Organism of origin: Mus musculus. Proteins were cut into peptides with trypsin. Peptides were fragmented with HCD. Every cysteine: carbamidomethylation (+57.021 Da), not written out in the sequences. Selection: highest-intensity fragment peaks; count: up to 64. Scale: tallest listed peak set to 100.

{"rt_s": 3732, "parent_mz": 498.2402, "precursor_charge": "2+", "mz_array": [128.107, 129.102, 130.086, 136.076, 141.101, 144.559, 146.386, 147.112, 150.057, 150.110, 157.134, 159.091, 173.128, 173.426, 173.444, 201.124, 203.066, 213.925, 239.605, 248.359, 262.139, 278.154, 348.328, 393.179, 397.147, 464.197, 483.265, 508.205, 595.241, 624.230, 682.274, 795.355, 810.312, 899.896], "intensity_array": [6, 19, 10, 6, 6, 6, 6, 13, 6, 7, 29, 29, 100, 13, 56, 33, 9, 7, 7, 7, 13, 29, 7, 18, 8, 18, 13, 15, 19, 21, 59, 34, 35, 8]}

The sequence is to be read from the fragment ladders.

The neutral mass is 994.466 Da for the 2+ precursor at m/z 498.2402.

y series, C-terminal residue first, counted from water plus a proton (19.018):
y1 147.112: +128.094 = K
y2 278.154: +131.042 = M
y3 393.179: +115.025 = D
y4 508.205: +115.026 = a gap consistent with D
y5 595.241: +87.036 = S
y6 682.274: +87.033 = S
y7 795.355: +113.081 = L/I
Gap from the last y ion to MH+: 200.12 = a mass that would fit L/I + S, or T + V

The steps fix (200.12 Da)LSS(115.026 Da)DMK, where a mass stands for residues that they leave open. Each L may be isoleucine.

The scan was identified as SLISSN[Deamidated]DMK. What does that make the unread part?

200.12: SL, 200.116 by calculation
115.026: N[Deamidated], 115.027 by calculation
The peptide's calculated mass is 994.464 Da.

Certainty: high
Fragment annotation:
129.102,y1-H2O
130.086,y1-NH3
147.112,y1
173.128,a2
201.124,b2
203.066,int. SN[Deamidated]
278.154,y2
393.179,y3
508.205,y4
595.241,y5
682.274,y6
795.355,y7